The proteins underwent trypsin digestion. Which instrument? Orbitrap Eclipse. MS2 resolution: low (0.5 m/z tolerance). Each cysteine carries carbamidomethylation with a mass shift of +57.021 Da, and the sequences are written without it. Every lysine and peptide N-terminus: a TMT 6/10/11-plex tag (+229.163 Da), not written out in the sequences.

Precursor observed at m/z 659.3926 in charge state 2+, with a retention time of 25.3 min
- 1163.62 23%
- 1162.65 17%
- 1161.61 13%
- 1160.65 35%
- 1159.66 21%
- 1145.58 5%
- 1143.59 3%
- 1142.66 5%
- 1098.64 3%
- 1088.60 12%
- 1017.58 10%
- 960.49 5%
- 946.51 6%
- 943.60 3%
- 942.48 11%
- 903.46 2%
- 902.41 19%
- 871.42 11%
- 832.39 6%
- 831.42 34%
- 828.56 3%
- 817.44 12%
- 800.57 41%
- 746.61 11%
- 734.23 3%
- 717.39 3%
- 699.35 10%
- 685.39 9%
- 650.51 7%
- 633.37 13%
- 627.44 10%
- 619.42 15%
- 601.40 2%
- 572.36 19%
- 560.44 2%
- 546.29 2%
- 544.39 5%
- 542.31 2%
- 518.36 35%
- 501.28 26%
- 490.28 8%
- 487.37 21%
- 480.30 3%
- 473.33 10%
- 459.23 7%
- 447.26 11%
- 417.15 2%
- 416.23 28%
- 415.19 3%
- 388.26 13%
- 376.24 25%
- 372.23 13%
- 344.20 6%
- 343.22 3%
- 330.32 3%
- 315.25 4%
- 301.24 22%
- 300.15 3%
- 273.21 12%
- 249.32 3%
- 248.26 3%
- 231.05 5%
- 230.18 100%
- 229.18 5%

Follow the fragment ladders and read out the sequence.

The precursor, m/z 659.3926 with charge state 2+, has neutral mass 1316.771 Da.

The y ions, taken from the C-terminus, build up from water plus a proton (19.018):
y1 376.24: +357.22 = K(+229.16)
y2 447.26: +71.02 = A
y3 518.36: +71.10 = A
y4 633.37: +115.01 = D
y6 817.44: +184.07 = possibly A + L/I, or P + S
y7 946.51: +129.07 = E
y8 1017.58: +71.07 = A
MH+ minus the last y ion: 300.20 = A with the terminal +229.16

Take a proton (1.007) as the start and read the b series from the N-terminus:
b1 301.24: +300.23 = A with the terminal +229.16
b2 372.23: +70.99 = A
b3 501.28: +129.05 = E
b4 572.36: +71.08 = A
b5 685.39: +113.03 = L/I
b6 800.57: +115.18 = D
b7 871.42: +70.85 = A
b8 942.48: +71.06 = A
How far from the last b ion to MH+ minus water? 357.29 = K(+229.16)

The peptide matched here is AAEALDAAK; its mass is calculated as 1316.771 Da. Note that the steps do not separate L from I.

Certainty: secure
Peak annotations: [(376.24, "y1"), (447.26, "y2"), (518.36, "y3"), (633.37, "y4"), (817.44, "y6"), (946.51, "y7"), (1017.58, "y8"), (301.24, "b1"), (372.23, "b2"), (501.28, "b3"), (572.36, "b4"), (685.39, "b5"), (800.57, "b6"), (871.42, "b7"), (942.48, "b8"), (273.21, "a1"), (344.20, "a2"), (473.33, "a3"), (544.39, "a4"), (650.51, "precursor-H2O(2+)"), (943.60, "b8 iso1")]